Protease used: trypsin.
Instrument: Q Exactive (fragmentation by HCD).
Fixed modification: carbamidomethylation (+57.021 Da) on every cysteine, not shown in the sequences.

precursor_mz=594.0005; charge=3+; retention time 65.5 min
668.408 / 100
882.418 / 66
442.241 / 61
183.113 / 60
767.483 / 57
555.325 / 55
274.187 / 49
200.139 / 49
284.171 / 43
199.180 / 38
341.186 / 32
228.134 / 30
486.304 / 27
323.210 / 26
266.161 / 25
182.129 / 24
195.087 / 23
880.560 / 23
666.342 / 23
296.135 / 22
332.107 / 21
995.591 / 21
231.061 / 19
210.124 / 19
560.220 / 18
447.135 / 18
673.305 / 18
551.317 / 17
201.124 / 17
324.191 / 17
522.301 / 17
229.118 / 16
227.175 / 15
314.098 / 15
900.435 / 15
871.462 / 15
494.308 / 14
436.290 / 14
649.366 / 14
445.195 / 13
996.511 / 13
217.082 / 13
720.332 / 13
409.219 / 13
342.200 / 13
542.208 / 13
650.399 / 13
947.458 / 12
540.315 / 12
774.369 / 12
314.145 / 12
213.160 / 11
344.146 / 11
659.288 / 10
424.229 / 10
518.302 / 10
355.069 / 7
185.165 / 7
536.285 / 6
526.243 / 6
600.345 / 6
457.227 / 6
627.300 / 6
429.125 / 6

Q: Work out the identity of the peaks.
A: y2 +HK = 284.171, y4 +TG = 442.241, y5 +L = 555.325, y6 +L = 668.408, y7 +V = 767.483, y8 +L = 880.560, y9 +D = 995.591, b2 +QV = 228.134, b8 = 900.435, y2-H2O = 266.161, y4-H2O = 424.229, y6-H2O = 650.399, b2-H2O = 210.124, b3-H2O = 323.210, b3-NH3 = 324.191, b4-H2O = 436.290, b5-H2O = 551.317, b6-H2O = 666.342, b8-H2O = 882.418, a2 = 200.139, internal VL-CO = 185.165, internal GH = 195.087, internal LL-CO = 199.180, internal LD-CO = 201.124, internal VL = 213.160, internal DT = 217.082, internal LL = 227.175, internal LD = 229.118, internal DD = 231.061, internal TGH = 296.135, internal DDT-H2O = 314.098, internal DDT = 332.107, internal LLD = 342.200, internal LDD = 344.146, internal LTGH = 409.219, internal LDDT = 445.195, internal DDTD = 447.135, internal LLDD = 457.227

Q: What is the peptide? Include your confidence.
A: QVLLDDTDLVLLTGHK (confidence 0.99)

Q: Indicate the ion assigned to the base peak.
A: You are looking at y6 at m/z 668.408, which corresponds to the last 6 residues (LLTGHK), charge 1+.